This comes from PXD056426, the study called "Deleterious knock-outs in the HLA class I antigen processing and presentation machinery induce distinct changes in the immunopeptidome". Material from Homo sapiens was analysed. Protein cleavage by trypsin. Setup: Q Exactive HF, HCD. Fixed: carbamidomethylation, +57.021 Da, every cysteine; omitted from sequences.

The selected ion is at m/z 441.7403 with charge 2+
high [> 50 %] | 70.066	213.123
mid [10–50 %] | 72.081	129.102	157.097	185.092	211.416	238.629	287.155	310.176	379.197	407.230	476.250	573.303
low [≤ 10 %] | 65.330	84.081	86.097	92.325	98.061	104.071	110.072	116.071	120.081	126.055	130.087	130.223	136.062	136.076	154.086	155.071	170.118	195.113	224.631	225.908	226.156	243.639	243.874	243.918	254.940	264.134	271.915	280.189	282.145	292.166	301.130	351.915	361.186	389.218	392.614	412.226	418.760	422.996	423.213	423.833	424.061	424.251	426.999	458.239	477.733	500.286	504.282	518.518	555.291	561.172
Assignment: SPPPPPPPP
ID confidence: very high, 99%
Mods: none | Monoisotopic mass: 881.4647 Da | Error: +1.5 ppm | Cleavages seen: 7 of 8 | Precursor neutral mass: 881.466 Da | Termini: one end was not made by the enzyme | Order not shown by the fragments: S1-P2
Marked peaks:
70.066 immonium P
98.061 y_1-H2O
116.071 y_1
157.097 a_2
185.092 b_2
195.113 y_2-H2O
213.123 y_2
264.134 b_3-H2O
282.145 b_3
292.166 y_3-H2O
310.176 y_3
361.186 b_4-H2O
379.197 b_4
389.218 y_4-H2O
407.230 y_4
458.239 b_5-H2O
476.250 b_5
504.282 y_5
555.291 b_6-H2O
573.303 b_6